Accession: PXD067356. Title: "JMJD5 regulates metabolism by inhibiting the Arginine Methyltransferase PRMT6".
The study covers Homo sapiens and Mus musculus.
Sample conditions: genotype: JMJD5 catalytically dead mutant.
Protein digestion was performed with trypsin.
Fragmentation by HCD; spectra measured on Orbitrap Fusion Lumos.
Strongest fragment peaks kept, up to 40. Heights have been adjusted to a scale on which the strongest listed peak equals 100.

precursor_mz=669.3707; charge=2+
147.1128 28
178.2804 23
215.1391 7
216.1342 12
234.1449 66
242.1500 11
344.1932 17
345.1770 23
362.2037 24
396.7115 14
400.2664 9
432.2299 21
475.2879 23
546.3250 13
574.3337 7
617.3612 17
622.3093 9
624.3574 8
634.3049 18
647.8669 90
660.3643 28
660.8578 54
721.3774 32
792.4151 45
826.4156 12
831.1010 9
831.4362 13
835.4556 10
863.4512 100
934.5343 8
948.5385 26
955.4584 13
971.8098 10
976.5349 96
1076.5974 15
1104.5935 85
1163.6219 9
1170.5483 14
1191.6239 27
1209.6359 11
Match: [Carbamyl]-FGRFAVAALQSK (0.85)
Precursor mass error: +1.3 ppm; Matched intensity: 77%; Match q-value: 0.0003; Source protein: ORC ubiquitin ligase 1 (OBI1, Q5W0B1); Location: 214-225; Observed mass: 1336.727 Da; Stretches of unproven order: G2-R3, F4-A5
Fragment assignments:
147.1128 28 y1
178.2804 23 ?
215.1391 7 ?
216.1342 12 y2-H2O
234.1449 66 y2
242.1500 11 LQ internal
344.1932 17 y3-H2O
345.1770 23 y3-NH3
362.2037 24 y3
396.7115 14 b7^2
400.2664 9 ?
432.2299 21 b8^2
475.2879 23 y4
546.3250 13 y5
574.3337 7 y11^2
617.3612 17 y6
622.3093 9 b5
624.3574 8 ?
634.3049 18 ?
647.8669 90 ?
660.3643 28 p-H2O^2
660.8578 54 p-NH3^2
721.3774 32 b6
792.4151 45 b7
826.4156 12 ?
831.1010 9 ?
831.4362 13 ?
835.4556 10 a8
863.4512 100 b8
934.5343 8 y9
948.5385 26 a9
955.4584 13 ?
971.8098 10 ?
976.5349 96 b9
1076.5974 15 a10
1104.5935 85 b10
1163.6219 9 ?
1170.5483 14 ?
1191.6239 27 b11
1209.6359 11 ?